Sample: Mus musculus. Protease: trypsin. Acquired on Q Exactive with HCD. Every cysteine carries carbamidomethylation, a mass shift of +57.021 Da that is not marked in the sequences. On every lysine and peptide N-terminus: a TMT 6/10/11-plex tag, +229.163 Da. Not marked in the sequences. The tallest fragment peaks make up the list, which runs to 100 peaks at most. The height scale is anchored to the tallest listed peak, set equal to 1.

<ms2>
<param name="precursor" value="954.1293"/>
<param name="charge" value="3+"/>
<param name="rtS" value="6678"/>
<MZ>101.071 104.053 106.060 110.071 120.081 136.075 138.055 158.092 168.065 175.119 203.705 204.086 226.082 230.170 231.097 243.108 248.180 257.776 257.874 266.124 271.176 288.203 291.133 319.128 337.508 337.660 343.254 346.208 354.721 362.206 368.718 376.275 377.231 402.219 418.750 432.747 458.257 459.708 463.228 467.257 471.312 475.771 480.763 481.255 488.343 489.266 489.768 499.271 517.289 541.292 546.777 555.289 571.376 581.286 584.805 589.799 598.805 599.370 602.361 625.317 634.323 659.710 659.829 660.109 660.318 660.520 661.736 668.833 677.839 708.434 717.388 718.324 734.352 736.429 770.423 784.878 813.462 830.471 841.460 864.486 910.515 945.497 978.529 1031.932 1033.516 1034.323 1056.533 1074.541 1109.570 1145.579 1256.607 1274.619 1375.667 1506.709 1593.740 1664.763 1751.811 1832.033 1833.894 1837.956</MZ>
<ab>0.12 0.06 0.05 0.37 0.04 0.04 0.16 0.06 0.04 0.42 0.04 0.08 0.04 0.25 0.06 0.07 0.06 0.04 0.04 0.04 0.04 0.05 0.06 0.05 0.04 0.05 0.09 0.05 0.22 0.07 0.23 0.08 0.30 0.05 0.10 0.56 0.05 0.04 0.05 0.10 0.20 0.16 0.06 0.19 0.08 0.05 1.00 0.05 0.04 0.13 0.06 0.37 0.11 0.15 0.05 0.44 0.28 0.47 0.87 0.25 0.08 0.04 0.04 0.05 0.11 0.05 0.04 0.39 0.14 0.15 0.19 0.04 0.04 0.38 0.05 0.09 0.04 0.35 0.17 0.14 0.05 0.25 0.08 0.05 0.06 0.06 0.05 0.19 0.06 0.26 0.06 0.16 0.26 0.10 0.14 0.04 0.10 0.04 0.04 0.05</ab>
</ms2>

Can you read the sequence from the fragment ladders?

Precursor (3+) at m/z 954.1293: neutral mass 2859.366 Da.

y ladder, starting at 19.018 for water plus a proton, read from the C-terminus:
y1 175.119: +156.101 = R
y2 288.203: +113.084 = L/I
y? 602.361: +314.158 = a stretch of undetermined residues
y? 717.388: +115.027 = D
y? 830.471: +113.083 = L/I
y? 945.497: +115.026 = D
y? 1074.541: +129.044 = E
y? 1145.579: +71.038 = A
y? 1274.619: +129.040 = E
y? 1375.667: +101.048 = T
y? 1506.709: +131.042 = M
y? 1593.740: +87.031 = S
y? 1664.763: +71.023 = A
y? 1751.811: +87.048 = S
The whole peptide (MH+) lies 1108.56 above the last y ion, matching a stretch of undetermined residues

b ions read from the N-terminal end; the starting point is a proton (1.007):
b1 343.254: +342.247 = L/I with the terminal +229.16
b2 471.312: +128.058 = Q
b3 599.370: +128.058 = Q
b4 736.429: +137.059 = H
b5 864.486: +128.057 = Q
b6 978.529: +114.043 = N
b7 1109.570: +131.041 = M

Combined: LQQHQNMSASMTEAEDLD<314.158>LR. These steps give only the mass of each gap. L stands for leucine or isoleucine, which have the same mass.

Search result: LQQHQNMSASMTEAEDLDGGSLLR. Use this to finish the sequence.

- GGSL: calculated 314.159, observed 314.158
Its calculated mass is 2859.369 Da, and the precursor gives 2859.366.

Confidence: 99%
Fragment assignments:
ion	m/z
b6²⁺	489.768
y6	602.361
b5²⁺	432.747
b3	599.370
b8-H2O²⁺	589.799
y1	175.119
b10-H2O²⁺	668.833
b4	736.429
imm(H)	110.071
b7²⁺	555.289
y8	830.471
b8²⁺	598.805
y13	1375.667
y11	1145.579
tag ion	230.170
b9-H2O²⁺	625.317
y9	945.497
b4²⁺	368.718
b2	471.312
y7	717.388
y10	1074.541
b6-NH3²⁺	481.255
y12	1274.619
a4	708.434
b10²⁺	677.839
b5	864.486
y15	1593.740
imm(Q)	101.071
a3	571.376
y14	1506.709
y17	1751.811
b1	343.254
b12-H2O²⁺	784.878
b9²⁺	634.323
b6	978.529
internal QN	243.108
b6-H2O²⁺	480.763
imm(M)	104.053
y1-NH3	158.092
b7-NH3²⁺	546.777
y12-H2O	1256.607
b7	1109.570
internal TE	231.097
y2	288.203
y10-H2O	1056.533
internal QH	266.124
y2-NH3	271.176
y16	1664.763
b11-H2O²⁺	734.352